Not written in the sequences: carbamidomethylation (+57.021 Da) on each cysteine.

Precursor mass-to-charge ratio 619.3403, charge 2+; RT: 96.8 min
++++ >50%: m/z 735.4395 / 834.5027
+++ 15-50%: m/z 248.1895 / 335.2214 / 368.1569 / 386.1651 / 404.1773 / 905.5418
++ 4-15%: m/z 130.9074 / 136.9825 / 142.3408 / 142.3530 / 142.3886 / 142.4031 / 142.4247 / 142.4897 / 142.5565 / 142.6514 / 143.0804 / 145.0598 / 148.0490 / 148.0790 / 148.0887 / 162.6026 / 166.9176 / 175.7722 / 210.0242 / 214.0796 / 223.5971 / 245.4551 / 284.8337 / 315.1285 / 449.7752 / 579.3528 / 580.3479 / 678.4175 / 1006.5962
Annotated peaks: 735.4395 = y7, 834.5027 = y8, 905.5418 = y9, 335.2214 = y3, 386.1651 = b5-H2O, 248.1895 = y2, 404.1773 = b5, 1006.5962 = y10, 579.3528 = y5, 315.1285 = b4-H2O, 214.0796 = b3-H2O, 678.4175 = y6, 145.0598 = b2
Peptide call: SGSTAVGVMISPK(+4)
ID confidence: very strong
Chemical formula: C52H88[2H]4N14O18S | Calculated monoisotopic mass: 1236.6686 Da | Precursor error: -2.0 ppm | Intensity explained: 60%

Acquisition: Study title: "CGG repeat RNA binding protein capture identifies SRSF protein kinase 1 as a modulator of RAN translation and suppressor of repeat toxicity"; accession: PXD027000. The sample was prepared from Homo sapiens. Recorded for this sample: strain: HEK293T; material: cells; extract: FLAG pull-down of PP7-tagged RNA. The proteins underwent trypsin digestion. Acquired on Orbitrap Fusion with HCD.